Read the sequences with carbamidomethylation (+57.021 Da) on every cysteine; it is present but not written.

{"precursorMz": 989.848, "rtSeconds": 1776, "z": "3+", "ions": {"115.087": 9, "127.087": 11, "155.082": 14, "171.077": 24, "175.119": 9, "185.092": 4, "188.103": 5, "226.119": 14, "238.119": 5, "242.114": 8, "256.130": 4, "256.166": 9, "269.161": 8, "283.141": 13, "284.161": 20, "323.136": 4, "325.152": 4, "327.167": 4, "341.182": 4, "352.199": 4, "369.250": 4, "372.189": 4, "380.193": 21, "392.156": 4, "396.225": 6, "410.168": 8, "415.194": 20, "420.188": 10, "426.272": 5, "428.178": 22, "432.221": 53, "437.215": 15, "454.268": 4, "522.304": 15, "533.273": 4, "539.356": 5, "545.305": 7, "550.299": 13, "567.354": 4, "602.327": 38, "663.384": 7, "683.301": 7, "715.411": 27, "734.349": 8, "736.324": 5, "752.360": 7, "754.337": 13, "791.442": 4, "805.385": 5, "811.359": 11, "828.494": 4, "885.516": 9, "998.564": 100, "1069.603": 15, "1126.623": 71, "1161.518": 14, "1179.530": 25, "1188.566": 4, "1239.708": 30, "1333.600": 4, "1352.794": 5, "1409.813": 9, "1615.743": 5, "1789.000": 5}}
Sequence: GPSGEPGTAGPP[Oxidation]GTPGPQGLLGAP[Oxidation]GILGLP[Oxidation]GSR (0.65)
Fragment annotation: 175.119 y1 | 432.221 y4 | 545.305 y5 | 602.327 y6 | 715.411 y7 | 828.494 y8 | 885.516 y9 | 998.564 y10 | 1069.603 y11 | 1126.623 y12 | 1239.708 y13 | 1352.794 y14 | 1409.813 y15 | 1789.000 y19 | 155.082 b2 | 242.114 b3 | 428.178 b5 | 683.301 b8 | 754.337 b9 | 811.359 b10 | 1179.530 b14 | 1333.600 b16 | 1615.743 b19 | 415.194 y4-NH3 | 410.168 b5-H2O | 736.324 b9-H2O | 1161.518 b14-H2O | 127.087 a2 | 171.077 int P[Oxidation]G | 185.092 int PS | 226.119 int PQ | 238.119 int PGT-H2O | 256.130 int PGT | 283.141 int GPQ | 284.161 int P[Oxidation]GI | 325.152 int GPP[Oxidation]G | 327.167 int PGTA | 341.182 int GLP[Oxidation]G | 380.193 int PGPQ | 396.225 int PQGL | 437.215 int PGPQG | 454.268 int P[Oxidation]GILG | 550.299 int PGPQGL | 567.354 int P[Oxidation]GILGL

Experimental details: Derived from Equus caballus. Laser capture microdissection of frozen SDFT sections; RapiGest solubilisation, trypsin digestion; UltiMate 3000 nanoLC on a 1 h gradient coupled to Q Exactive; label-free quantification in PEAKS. Cleaved with trypsin. Acquired on Q Exactive.